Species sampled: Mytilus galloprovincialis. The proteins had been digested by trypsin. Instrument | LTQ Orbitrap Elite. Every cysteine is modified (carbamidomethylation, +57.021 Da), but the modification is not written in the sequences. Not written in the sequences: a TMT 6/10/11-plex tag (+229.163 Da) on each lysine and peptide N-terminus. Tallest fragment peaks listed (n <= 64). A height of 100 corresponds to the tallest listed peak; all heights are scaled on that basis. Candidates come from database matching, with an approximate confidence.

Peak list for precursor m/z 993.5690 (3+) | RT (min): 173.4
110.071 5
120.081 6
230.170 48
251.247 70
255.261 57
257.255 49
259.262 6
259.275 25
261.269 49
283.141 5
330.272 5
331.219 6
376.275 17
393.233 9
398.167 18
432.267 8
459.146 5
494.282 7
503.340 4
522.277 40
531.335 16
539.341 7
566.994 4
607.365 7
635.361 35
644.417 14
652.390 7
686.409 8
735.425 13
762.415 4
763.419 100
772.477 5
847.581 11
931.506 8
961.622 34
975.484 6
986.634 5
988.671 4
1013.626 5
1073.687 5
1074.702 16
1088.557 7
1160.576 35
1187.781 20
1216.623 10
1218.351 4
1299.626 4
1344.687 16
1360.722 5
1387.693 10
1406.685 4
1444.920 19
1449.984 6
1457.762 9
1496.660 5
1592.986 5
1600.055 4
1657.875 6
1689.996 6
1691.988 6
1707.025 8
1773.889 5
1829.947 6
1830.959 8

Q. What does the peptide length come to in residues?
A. Number of residues: 20.

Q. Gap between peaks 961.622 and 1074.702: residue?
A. The residue mass of leucine or isoleucine (L/I) is 113.084, which matches the gap of 113.080.

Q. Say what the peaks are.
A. {"y1": 376.28, "y3": 847.58, "y4": 961.62, "y5": 1074.70, "y6": 1187.78, "y9": 1444.92, "b1": 393.23, "b2": 522.28, "b3": 635.36, "b4": 763.42, "b6": 931.51, "b8": 1160.58, "b10": 1387.69, "b14-H2O": 1773.89, "a2": 494.28, "a3": 607.37, "a4": 735.43, "internal PAN": 283.14, "internal PAND": 398.17, "imm(F)": 120.08, "cleaved tag": 230.17}

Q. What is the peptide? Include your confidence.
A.
* YEIQPANDINFGSLLINNKK (firm)
Probably mixed in: TTVIQQLCEFYK, charge 2, m/z 994.55; its peaks: b2 432.27, b3 531.34, y2 539.34, b4 644.42, y3 686.41, b5 772.48, y5 975.48, y6 1088.56, y7 1216.62, y8 1344.69, y9 1457.76, y11 1657.88